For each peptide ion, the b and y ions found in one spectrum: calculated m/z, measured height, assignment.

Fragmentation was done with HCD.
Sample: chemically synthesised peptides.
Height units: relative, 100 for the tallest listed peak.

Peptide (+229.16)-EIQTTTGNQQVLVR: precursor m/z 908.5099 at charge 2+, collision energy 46
(175.119, 46) "y1"
(274.187, 7) "y2"
(359.213, 100) "b1"
(387.271, 7) "y3"
(472.297, 33) "b2"
(486.340, 5) "y4"
(600.355, 32) "b3"
(614.398, 3) "y5"
(701.403, 13) "b4"
(742.457, 2) "y6"
(802.451, 7) "b5"
(903.498, 3) "b6"
(913.521, 3) "y8"
(960.520, 4) "b7"
(1014.569, 2) "y9"
(1074.563, 4) "b8"
(1115.617, 1) "y10"
(1202.621, 1) "b9"
(1216.664, 1) "y11"

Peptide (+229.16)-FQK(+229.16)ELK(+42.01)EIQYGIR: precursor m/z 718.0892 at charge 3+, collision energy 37
(175.119, 61) "y1"
(288.203, 4) "y2"
(345.224, 14) "y3"
(377.239, 26) "b1"
(431.781, 13) "b3 2+"
(496.302, 51) "b4 2+"
(505.297, 15) "b2"
(508.288, 17) "y4"
(552.845, 29) "b5 2+"
(636.346, 19) "y5"
(637.897, 43) "b6 2+"
(702.419, 100) "b7 2+"
(749.430, 30) "y6"
(758.961, 33) "b8 2+"
(822.990, 34) "b9 2+"
(824.485, 14) "y11 2+"
(878.473, 23) "y7"
(888.514, 16) "y12 2+"
(904.522, 4) "b10 2+"
(933.032, 10) "b11 2+"
(989.574, 15) "b12 2+"
(991.598, 8) "b4"
(1048.579, 20) "y8"
(1104.682, 2) "b5"
(1161.663, 13) "y9"
(1274.787, 3) "b6"
(1290.705, 7) "y10"

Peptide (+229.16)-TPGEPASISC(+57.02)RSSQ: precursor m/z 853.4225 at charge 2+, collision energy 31
(147.076, 3) "y1"
(234.108, 2) "y2"
(331.218, 100) "b1"
(477.242, 2) "y4"
(485.292, 4) "b3"
(546.759, 4) "y10 2+"
(614.335, 38) "b4"
(637.272, 2) "y5"
(688.317, 21) "y13 2+"
(693.356, 9) "b11 2+"
(724.304, 7) "y6"
(736.872, 4) "b12 2+"
(780.388, 10) "b13 2+"
(782.425, 5) "b6"
(837.388, 3) "y7"
(869.457, 6) "b7"
(924.420, 5) "y8"
(982.541, 6) "b8"
(995.457, 2) "y9"
(1069.573, 2) "b9"
(1092.510, 37) "y10"
(1221.553, 1) "y11"
(1229.603, 2) "b10"
(1278.574, 3) "y12"
(1375.627, 65) "y13"

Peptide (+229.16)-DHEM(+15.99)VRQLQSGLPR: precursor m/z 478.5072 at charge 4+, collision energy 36
(136.589, 3) "y2 2+"
(175.119, 25) "y1"
(241.632, 40) "b2 2+"
(265.158, 1) "y5 2+"
(272.172, 57) "y2"
(306.153, 33) "b3 2+"
(338.506, 4) "b6 3+"
(345.197, 51) "b1"
(379.671, 13) "b4 2+"
(381.192, 16) "b7 3+"
(385.256, 10) "y3"
(418.887, 6) "b8 3+"
(429.205, 2) "b5 2+"
(434.243, 2) "y11 3+"
(442.277, 45) "y4"
(461.573, 6) "b9 3+"
(482.256, 60) "b2"
(490.584, 1) "b10 3+"
(507.255, 18) "b6 2+"
(527.809, 7) "y9 2+"
(529.309, 100) "y5"
(571.285, 26) "b7 2+"
(577.344, 19) "y10 2+"
(611.299, 8) "b3"
(627.827, 22) "b8 2+"
(650.861, 8) "y11 2+"
(657.368, 16) "y6"
(691.856, 7) "b9 2+"
(715.383, 4) "y12 2+"
(758.334, 1) "b4"
(763.883, 6) "b11 2+"
(770.452, 3) "y7"
(857.402, 1) "b5"
(898.510, 4) "y8"

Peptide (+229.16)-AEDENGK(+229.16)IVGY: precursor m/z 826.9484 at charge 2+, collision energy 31
(182.081, 1) "y1"
(239.103, 1) "y2"
(301.207, 18) "b1"
(430.250, 19) "b2"
(545.277, 57) "b3"
(601.825, 82) "b7 2+"
(658.367, 100) "b8 2+"
(674.319, 13) "b4"
(707.901, 91) "b9 2+"
(736.411, 32) "b10 2+"
(788.362, 9) "b5"
(808.513, 4) "y5"
(845.384, 6) "b6"
(865.534, 8) "y6"
(979.577, 8) "y7"
(1108.620, 19) "y8"
(1202.642, 2) "b7"
(1223.647, 8) "y9"
(1352.690, 7) "y10"

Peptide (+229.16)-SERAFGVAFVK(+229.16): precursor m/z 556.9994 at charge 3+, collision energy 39
(238.176, 2) "y2 2+"
(301.677, 29) "b3 2+"
(311.710, 4) "y3 2+"
(317.202, 6) "b1"
(337.195, 4) "b4 2+"
(376.276, 100) "y1"
(410.729, 5) "b5 2+"
(439.240, 18) "b6 2+"
(446.245, 11) "b2"
(475.344, 71) "y2"
(488.774, 21) "b7 2+"
(524.293, 45) "b8 2+"
(597.827, 46) "b9 2+"
(602.346, 3) "b3"
(612.377, 12) "y9 2+"
(622.413, 53) "y3"
(647.361, 18) "b10 2+"
(676.898, 2) "y10 2+"
(693.450, 53) "y4"
(792.518, 5) "y5"
(820.451, 2) "b5"
(849.540, 10) "y6"
(877.473, 3) "b6"
(976.541, 5) "b7"
(996.608, 3) "y7"
(1047.578, 7) "b8"
(1067.645, 4) "y8"
(1194.647, 6) "b9"
(1293.715, 3) "b10"